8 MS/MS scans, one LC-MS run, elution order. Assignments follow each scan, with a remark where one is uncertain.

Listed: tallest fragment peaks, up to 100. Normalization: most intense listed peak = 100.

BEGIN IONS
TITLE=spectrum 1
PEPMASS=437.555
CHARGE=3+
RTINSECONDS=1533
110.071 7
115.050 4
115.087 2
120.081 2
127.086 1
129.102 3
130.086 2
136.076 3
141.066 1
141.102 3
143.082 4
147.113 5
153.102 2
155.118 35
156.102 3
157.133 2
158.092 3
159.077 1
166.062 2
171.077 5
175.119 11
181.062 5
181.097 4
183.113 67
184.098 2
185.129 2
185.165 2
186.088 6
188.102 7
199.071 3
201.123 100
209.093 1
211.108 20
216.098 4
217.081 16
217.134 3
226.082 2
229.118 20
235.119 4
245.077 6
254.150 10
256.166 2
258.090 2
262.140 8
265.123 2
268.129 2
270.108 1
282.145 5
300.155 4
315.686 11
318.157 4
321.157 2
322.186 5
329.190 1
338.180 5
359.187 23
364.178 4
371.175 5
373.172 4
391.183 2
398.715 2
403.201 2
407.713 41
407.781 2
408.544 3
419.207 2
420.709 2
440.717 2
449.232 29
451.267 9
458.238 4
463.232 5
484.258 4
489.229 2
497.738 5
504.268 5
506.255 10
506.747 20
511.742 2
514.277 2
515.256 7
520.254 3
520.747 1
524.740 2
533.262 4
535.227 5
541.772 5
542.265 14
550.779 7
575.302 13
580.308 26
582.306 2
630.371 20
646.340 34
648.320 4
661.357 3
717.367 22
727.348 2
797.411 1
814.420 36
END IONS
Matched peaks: 201.123 is a2, 407.713 is y6(2+), 814.420 is y6, 449.232 is y7(2+), 580.308 is y4, 359.187 is y5(2+), 717.367 is y5, 211.108 is b2-18, 229.118 is b2, 175.119 is y1, 506.255 is y8(2+), 451.267 is y3, 110.071 is Imm-H, 186.088 is internal-AN, 282.145 is b3-18, 541.772 is y9(2+), 497.738 is y8-17(2+), 338.180 is y2, 318.157 is internal-T[Dehydrated]PH, 533.262 is y9-17(2+), 235.119 is internal-PH, 181.097 is internal-T[Dehydrated]P, 300.155 is b3, 136.076 is Imm-Y, 158.092 is y1-17, 185.129 is internal-IA, 153.102 is internal-T[Dehydrated]P-28, 440.717 is y7-17(2+), 321.157 is y2-17, 157.133 is internal-IA-28
Rank 1: DIANT[Dehydrated]PHELYR - probable or D[Dehydrated]IANTPHELYR - outside chance
Formula: C58H87N17O18
Matched intensity: 50%
Backbone bonds with an ion: 9 of 10

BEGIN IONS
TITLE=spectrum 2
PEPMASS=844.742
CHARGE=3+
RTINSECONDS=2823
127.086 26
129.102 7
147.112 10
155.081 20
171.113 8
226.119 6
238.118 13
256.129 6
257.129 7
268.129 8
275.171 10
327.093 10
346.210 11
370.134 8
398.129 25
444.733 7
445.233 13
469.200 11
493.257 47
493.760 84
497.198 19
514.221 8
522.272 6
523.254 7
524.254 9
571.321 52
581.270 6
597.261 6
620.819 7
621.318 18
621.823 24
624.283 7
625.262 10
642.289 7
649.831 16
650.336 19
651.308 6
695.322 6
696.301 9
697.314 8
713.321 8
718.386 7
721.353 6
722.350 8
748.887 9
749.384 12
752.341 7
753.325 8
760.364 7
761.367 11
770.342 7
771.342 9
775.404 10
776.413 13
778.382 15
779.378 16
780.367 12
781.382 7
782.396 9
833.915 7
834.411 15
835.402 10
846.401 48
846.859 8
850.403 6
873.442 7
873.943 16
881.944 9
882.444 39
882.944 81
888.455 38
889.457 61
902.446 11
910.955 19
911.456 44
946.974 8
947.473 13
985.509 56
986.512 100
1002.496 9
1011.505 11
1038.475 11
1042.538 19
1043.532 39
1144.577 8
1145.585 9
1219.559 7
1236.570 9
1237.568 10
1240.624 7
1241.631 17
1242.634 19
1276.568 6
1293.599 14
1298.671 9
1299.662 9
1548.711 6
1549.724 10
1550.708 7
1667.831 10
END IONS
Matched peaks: 985.509 is y11, 571.321 is y7, 493.257 is y11(2+), 888.455 is y10, 398.129 is b5-17, 497.198 is b6-17, 1042.538 is y12, 238.118 is internal-GPT-18, 346.210 is y4, 275.171 is y3, 625.262 is b8-17, 775.404 is y9, 147.112 is y1, 327.093 is b4-17, 881.944 is y20(2+), 696.301 is b9-17, 713.321 is b9, 268.129 is internal-GPP[Oxidation], 753.325 is b10-17, 514.221 is b6, 770.342 is b10, 523.254 is internal-PP[Oxidation]GPTG, 620.819 is y14(2+), 624.283 is b8-18, 718.386 is y8, 1240.624 is y14, 444.733 is y10(2+), 642.289 is b8, 129.102 is y1-18, 752.341 is b10-18, 256.129 is internal-GPT, 226.119 is internal-AGP
Rank 1: GNDGAVGAAGPP[Oxidation]GPTGPTGPP[Oxidation]GFPGAAGAK - outside chance

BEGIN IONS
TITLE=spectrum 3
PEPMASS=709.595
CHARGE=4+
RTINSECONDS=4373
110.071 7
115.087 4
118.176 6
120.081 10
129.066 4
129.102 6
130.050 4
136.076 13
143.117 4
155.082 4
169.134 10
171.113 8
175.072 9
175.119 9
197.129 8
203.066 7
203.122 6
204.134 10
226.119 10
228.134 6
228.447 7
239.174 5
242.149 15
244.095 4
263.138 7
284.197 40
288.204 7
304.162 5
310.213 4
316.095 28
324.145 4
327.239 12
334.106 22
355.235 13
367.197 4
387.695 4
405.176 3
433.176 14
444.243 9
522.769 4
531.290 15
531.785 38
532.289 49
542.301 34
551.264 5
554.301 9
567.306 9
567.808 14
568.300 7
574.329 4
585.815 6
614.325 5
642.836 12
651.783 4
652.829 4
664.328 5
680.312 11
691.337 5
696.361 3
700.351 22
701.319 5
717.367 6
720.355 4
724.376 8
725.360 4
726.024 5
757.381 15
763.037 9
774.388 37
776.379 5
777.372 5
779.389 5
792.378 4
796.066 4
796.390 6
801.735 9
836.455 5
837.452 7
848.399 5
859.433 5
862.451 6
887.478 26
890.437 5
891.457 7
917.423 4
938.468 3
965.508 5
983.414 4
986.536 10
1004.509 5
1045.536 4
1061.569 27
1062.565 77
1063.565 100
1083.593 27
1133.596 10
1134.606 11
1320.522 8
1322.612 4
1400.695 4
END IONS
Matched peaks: 774.388 is y6, 542.301 is y9(2+), 316.095 is b3-18, 1083.593 is y9, 887.478 is y7, 334.106 is b3, 700.351 is y13(2+), 757.381 is y14(2+), 433.176 is b4, 136.076 is Imm-Y, 642.836 is y12(2+), 986.536 is y8, 801.735 is y21(3+), 175.119 is y1, 444.243 is y7(2+), 554.301 is y4, 175.072 is a2, 203.066 is b2, 110.071 is Imm-H, 862.451 is y16(2+), 717.367 is y5, 585.815 is y10(2+), 304.162 is y2, 691.337 is y13-18(2+), 726.024 is y19(3+), 614.325 is y11(2+), 310.213 is internal-PVI, 387.695 is y6(2+), 1322.612 is b11
Rank 1: DSMVVQWHEPINN[Deamidated]GGSPVIGYHLER - secure
Formula: C125H187N35O39S
Matched intensity: 33%
Backbone bonds with an ion: 18 of 24

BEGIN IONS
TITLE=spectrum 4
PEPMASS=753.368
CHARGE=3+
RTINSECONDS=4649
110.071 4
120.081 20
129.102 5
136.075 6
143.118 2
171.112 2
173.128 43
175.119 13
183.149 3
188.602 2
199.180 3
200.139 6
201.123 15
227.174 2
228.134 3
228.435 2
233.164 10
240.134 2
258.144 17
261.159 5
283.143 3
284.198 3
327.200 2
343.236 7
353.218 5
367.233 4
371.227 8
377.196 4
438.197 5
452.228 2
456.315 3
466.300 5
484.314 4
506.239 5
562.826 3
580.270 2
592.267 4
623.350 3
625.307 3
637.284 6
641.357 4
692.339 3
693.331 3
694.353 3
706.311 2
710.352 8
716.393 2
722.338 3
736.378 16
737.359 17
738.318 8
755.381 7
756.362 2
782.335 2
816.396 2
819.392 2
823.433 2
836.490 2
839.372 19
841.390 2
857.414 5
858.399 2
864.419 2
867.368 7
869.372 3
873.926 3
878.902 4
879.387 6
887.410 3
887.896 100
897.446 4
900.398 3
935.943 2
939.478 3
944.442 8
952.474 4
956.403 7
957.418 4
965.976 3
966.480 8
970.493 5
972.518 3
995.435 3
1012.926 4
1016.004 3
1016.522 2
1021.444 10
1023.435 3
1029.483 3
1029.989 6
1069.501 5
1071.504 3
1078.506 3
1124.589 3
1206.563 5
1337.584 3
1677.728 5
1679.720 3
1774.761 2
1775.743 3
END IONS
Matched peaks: 887.896 is y14(2+), 173.128 is a2, 839.372 is y13(2+), 258.144 is b3, 201.123 is b2, 175.119 is y1, 944.442 is y15(2+), 371.227 is b4, 956.403 is y7, 343.236 is a4, 1029.989 is y17(2+) M+1, 879.387 is y14-17(2+), 136.075 is Imm-Y, 438.197 is internal-PPQN[Deamidated], 1206.563 is y9, 1677.728 is y13, 1069.501 is y8, 353.218 is b4-18, 466.300 is b5-18, 484.314 is b5, 110.071 is Imm-H, 878.902 is y14-18(2+), 1029.483 is y17(2+), 456.315 is a5, 1337.584 is y10, 284.198 is internal-GLL, 625.307 is y4, 199.180 is internal-LL-28, 869.372 is y6, 935.943 is y15-17(2+), 240.134 is b3-18, 171.112 is internal-GL, 143.118 is internal-GL-28, 782.335 is y12-17(2+), 1774.761 is y14, 227.174 is internal-LL
Rank 1: TVGLLPPQN[Deamidated]MHISDEWYTR - probable or TVGLLPPQ[Deamidated]NMHISDEWYTR - outside chance
Formula: C101H152N26O31S
Matched intensity: 54%
Backbone bonds with an ion: 12 of 18

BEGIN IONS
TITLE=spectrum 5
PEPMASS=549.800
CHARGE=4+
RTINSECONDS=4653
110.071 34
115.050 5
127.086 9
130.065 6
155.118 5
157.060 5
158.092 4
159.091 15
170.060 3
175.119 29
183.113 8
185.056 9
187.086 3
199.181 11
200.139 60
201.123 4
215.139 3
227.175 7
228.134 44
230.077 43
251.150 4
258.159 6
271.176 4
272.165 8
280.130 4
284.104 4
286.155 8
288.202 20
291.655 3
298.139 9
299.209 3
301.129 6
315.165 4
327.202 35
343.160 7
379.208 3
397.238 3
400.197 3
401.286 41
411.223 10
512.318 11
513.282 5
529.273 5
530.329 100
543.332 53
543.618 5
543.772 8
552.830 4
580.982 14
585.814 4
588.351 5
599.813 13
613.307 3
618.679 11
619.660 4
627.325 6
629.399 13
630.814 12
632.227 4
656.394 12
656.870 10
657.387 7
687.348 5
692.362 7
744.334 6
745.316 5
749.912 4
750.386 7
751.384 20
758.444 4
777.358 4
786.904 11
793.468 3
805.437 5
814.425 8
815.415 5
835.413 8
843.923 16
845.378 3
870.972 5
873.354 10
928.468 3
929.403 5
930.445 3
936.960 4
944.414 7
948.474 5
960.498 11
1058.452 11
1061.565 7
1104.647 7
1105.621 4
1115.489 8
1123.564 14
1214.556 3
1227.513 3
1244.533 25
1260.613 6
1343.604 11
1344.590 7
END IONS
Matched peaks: 543.332 is y5, 230.077 is b2, 110.071 is Imm-H, 175.119 is y1, 580.982 is y16(3+), 618.679 is y17(3+), 656.870 is y12(2+), 814.425 is y15(2+), 272.165 is y5(2+), 1104.647 is y10, 343.160 is b3, 258.159 is y2-18, 870.972 is y16(2+), 805.437 is y15-18(2+), 588.351 is y11(2+), 552.830 is y10(2+), 158.092 is y1-17, 749.912 is y14(2+), 315.165 is a3, 793.468 is y7, 397.238 is y7(2+)
Rank 1: NN[Deamidated]ILLEDAHAPTLHLPAVTR - uncertain or N[Deamidated]NILLEDAHAPTLHLPAVTR - outside chance

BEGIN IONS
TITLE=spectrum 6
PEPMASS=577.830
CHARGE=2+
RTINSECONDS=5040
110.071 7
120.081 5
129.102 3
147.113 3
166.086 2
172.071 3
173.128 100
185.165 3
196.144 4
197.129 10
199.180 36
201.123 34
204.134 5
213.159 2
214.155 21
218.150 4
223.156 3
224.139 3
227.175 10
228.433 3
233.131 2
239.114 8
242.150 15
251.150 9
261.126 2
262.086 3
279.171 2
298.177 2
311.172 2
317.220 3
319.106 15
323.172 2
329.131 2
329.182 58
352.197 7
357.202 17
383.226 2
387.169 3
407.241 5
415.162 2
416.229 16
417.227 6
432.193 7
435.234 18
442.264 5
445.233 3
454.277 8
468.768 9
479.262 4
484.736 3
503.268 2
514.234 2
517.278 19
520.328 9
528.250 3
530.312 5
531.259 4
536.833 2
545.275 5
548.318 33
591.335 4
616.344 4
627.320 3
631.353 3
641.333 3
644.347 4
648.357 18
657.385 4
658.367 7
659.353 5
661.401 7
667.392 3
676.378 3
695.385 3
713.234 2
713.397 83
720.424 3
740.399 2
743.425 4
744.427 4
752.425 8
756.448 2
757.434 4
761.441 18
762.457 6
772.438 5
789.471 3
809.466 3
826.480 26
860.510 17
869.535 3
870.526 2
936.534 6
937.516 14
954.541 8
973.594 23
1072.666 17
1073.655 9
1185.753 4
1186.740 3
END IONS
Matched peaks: 173.128 is a2, 713.397 is y6, 329.182 is b3, 201.123 is b2, 548.318 is internal-PVTHL, 826.480 is y7, 214.155 is internal-IQ-28, 517.278 is y4, 435.234 is internal-PVTH, 357.202 is y6(2+), 416.229 is y3, 242.150 is internal-IQ, 937.516 is y8-17, 197.129 is internal-PV, 468.768 is y8-18(2+), 251.150 is internal-HL, 954.541 is y8, 239.114 is internal-TH, 352.197 is internal-THL, 110.071 is Imm-H, 936.534 is y8-18, 442.264 is b4, 120.081 is Imm-F, 616.344 is y5, 223.156 is internal-HL-28, 695.385 is y6-18, 298.177 is internal-PVT, 279.171 is y2, 166.086 is y1, 311.172 is b3-18
Rank 1: SIQLPVTHLF - secure
Formula: C55H87N13O14
Matched intensity: 59%
Backbone bonds with an ion: 8 of 9

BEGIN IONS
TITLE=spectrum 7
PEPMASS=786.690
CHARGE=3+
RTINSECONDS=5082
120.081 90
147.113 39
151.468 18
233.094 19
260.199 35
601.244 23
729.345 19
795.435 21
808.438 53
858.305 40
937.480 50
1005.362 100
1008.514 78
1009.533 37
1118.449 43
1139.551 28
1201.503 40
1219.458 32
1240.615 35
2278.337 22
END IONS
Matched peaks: 1005.362 is b9, 120.081 is Imm-F, 1008.514 is y8, 808.438 is y6, 937.480 is y7, 1118.449 is b10, 1201.503 is b11-18, 858.305 is b8, 147.113 is y1, 1240.615 is y10, 260.199 is y2, 1139.551 is y9, 601.244 is b11-18(2+), 233.094 is internal-TM
Rank 1: GFHGN[Deamidated]NDDFLTMAEC[Carbamidomethyl]QFIIK - uncertain or GFHGNN[Deamidated]DDFLTMAEC[Carbamidomethyl]QFIIK - uncertain

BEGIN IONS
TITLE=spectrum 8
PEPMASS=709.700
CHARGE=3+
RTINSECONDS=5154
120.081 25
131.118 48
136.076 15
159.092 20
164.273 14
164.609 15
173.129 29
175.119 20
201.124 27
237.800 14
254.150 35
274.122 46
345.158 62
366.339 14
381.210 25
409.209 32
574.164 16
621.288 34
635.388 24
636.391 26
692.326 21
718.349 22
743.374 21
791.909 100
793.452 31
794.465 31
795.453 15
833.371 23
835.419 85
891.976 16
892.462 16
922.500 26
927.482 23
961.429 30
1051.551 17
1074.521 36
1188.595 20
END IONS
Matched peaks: 791.909 is y13(2+), 835.419 is y14(2+), 345.158 is b3, 274.122 is b2, 1074.521 is y8, 961.429 is y7, 173.129 is internal-LS-28, 201.124 is internal-LS, 927.482 is y16(2+), 833.371 is y6, 718.349 is y5, 743.374 is y12(2+), 159.092 is Imm-W, 175.119 is y1, 891.976 is y15(2+), 136.076 is Imm-Y
Rank 1: LC[Carbamidomethyl]ALSPLGQLLQDHYGWR - secure
Formula: C96H147N27O26S
Matched intensity: 54%
Backbone bonds with an ion: 10 of 17

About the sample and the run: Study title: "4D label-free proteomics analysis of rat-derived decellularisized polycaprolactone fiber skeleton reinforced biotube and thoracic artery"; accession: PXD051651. This one is from Rattus norvegicus. Sample conditions: material: decellularized polycaprolactone fiber reinforced biotube. The proteins underwent trypsin digestion. Acquisition details: instrument Orbitrap Fusion, fragmentation HCD.